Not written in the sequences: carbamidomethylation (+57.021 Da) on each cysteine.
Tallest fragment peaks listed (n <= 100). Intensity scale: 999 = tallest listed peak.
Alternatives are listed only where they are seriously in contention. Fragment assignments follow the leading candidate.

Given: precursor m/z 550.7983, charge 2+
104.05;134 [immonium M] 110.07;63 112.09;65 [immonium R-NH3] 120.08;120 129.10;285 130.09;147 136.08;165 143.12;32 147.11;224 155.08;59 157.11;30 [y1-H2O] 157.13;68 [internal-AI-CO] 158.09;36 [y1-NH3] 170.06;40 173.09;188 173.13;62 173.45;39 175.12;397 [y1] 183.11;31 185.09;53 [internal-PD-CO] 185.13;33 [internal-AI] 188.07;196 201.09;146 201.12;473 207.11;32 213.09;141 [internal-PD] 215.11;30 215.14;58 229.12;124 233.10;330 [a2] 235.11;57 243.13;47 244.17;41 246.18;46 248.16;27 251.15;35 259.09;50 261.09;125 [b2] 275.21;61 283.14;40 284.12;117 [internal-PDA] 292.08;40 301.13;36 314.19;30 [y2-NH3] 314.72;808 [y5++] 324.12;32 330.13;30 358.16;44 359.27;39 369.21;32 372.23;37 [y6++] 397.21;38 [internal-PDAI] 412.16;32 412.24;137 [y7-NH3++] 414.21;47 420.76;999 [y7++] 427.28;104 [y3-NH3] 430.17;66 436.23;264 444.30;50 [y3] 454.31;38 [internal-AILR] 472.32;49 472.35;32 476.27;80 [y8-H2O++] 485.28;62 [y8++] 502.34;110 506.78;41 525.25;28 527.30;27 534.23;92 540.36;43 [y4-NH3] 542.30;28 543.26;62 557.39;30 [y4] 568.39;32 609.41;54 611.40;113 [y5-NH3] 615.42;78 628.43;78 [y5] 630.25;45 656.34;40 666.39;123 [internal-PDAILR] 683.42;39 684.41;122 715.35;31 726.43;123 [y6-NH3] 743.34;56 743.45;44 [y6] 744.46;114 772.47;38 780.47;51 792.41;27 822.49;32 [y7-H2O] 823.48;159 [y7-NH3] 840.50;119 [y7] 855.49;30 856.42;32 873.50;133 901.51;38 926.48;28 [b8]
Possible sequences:
1. MEPDAILRR | 99%
PTMs: none
Formula: C46H81N15O14S
Calculated monoisotopic mass: 1099.5808 Da
Error: +1.1 ppm
Matched intensity: 49%
Bond coverage: 7 of 8
Source protein: ABC transporter, substrate-binding protein, family 5 (dppA, D5RB36)
Protein positions: 401-409
Protein's organism: Fusobacterium nucleatum

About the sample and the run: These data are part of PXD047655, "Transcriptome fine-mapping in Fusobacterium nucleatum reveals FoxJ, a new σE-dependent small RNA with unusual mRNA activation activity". This sample is of Fusobacterium nucleatum subsp. nucleatum ATCC 23726 origin. The sample: strain: ATCC 23726; material: cells; genome: NZ_CP028109.1. Proteolysis: trypsin. Instrument used: Orbitrap Fusion. Fragmentation used: HCD.